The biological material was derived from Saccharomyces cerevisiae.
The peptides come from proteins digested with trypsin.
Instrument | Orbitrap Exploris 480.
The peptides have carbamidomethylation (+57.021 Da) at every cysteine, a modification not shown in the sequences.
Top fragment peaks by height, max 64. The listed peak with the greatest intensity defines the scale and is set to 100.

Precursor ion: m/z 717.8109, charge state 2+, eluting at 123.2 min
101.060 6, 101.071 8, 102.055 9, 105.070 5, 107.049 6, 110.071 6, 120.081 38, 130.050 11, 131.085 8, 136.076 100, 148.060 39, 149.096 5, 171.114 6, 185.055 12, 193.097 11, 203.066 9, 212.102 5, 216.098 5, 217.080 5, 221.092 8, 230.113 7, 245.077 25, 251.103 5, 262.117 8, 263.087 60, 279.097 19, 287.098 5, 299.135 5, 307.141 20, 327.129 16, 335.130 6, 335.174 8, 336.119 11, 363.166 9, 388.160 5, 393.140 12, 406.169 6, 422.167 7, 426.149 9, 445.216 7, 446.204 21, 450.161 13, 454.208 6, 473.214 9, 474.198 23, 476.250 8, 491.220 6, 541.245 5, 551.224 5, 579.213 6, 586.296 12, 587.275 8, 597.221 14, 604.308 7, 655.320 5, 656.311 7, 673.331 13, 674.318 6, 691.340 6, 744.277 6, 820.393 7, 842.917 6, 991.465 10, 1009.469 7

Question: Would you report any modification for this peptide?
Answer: Modifications to report: none.

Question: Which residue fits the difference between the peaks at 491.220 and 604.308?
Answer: The separation is 113.088, consistent with leucine or isoleucine (L/I) at residue mass 113.084.

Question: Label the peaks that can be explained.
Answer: 148.060 -> y1+ | 263.087 -> y2+ | 426.149 -> y3+ | 597.221 -> y6+ | 744.277 -> y7+ | 230.113 -> b2+ | 491.220 -> b5+ | 604.308 -> b6+ | 691.340 -> b7+ | 1009.469 -> b11+ | 130.050 -> y1-H2O+ | 245.077 -> y2-H2O+ | 212.102 -> b2-H2O+ | 327.129 -> b4-NH3+ | 473.214 -> b5-H2O+ | 474.198 -> b5-NH3+ | 586.296 -> b6-H2O+ | 587.275 -> b6-NH3+ | 673.331 -> b7-H2O+ | 674.318 -> b7-NH3+ | 820.393 -> b8-H2O+ | 991.465 -> b11-H2O+ | 101.071 -> a1+ | 193.097 -> GY-CO internal | 216.098 -> TGG internal | 221.092 -> GY internal | 251.103 -> YD-CO internal | 262.117 -> GGF internal | 279.097 -> YD internal | 336.119 -> GYD internal | 363.166 -> TGGF internal | 393.140 -> GGYD internal | 102.055 -> immonium E | 120.081 -> immonium F | 136.076 -> immonium Y

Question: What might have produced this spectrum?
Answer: QTGGFLSFGGGYDE, confident, 99%

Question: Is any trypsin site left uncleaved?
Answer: There are none.

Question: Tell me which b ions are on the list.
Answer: b2, b5, b6, b7 and b11.